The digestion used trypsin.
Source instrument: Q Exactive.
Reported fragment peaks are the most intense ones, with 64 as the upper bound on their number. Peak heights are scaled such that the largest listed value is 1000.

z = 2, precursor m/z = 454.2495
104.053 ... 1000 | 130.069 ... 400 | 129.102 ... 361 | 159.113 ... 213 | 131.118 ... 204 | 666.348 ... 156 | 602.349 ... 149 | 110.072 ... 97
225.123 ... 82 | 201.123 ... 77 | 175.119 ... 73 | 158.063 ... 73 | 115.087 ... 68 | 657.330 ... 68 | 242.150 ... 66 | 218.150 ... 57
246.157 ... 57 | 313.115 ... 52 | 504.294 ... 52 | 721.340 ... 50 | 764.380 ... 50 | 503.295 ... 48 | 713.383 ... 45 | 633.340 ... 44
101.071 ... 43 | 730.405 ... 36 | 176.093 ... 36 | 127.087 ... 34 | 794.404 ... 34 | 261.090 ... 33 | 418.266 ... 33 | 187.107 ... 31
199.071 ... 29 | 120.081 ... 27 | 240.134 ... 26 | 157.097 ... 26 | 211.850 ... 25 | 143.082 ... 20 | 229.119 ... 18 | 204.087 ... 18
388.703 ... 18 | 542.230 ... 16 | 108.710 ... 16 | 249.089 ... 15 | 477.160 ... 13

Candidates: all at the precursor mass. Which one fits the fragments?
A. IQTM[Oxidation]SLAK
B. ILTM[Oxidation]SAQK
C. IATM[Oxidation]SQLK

Answer: A
Series b and y, matched ions: 5 for A, 2 for B and 1 for C.

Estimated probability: 95%
Assigned peaks:
m/z 101.071: Imm-Q
m/z 104.053: Imm-M
m/z 129.102: y1-H2O
m/z 201.123: y2-NH3
m/z 218.150: y2
m/z 225.123: b2-NH3
m/z 242.150: b2
m/z 388.703: y7-H2O²⁺
m/z 418.266: y4
m/z 602.349: y6-CH4SO
m/z 666.348: y6
m/z 730.405: y7-CH4SO
m/z 794.404: y7